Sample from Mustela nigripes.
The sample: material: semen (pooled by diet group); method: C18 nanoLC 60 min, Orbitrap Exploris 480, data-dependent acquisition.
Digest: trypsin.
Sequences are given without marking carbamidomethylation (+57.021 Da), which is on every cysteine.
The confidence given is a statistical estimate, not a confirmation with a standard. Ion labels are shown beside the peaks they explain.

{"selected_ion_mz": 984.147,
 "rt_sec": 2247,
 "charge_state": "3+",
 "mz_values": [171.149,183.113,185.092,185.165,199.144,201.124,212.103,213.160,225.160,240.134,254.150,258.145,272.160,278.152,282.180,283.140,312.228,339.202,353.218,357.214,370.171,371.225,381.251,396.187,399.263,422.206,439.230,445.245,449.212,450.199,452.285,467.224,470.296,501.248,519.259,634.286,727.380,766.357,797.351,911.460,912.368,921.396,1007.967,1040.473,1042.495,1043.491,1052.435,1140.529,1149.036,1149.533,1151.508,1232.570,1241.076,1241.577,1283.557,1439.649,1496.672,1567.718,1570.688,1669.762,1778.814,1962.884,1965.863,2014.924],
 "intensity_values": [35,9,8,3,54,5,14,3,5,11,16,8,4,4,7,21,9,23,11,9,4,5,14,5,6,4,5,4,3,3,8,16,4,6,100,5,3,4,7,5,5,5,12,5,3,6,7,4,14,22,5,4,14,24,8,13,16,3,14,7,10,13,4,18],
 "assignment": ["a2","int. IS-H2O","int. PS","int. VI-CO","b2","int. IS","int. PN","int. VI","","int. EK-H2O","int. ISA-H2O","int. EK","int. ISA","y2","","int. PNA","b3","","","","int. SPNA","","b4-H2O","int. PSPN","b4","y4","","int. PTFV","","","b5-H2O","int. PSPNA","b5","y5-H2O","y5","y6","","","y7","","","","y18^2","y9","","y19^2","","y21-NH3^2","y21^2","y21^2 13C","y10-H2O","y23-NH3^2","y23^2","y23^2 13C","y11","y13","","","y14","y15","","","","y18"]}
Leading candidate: VVISAPSPNAPTFVMGVNEKDYDPGSMK
Conf.: 99%
Other contenders: -
Modified residues: none
Share of listed intensity explained: 79%
Bond coverage: 17 of 27
Protein: Glyceraldehyde-3-phosphate dehydrogenase, testis-specific (GAPDHS, M3Y5V4)
Location: 228-255
Neutral mass: 2949.419 Da
Order not shown by the fragments: P6-S7, P8-N9, P11-F13, G16-V17, N18-E19, K20-D21, G25-S26, M27-K28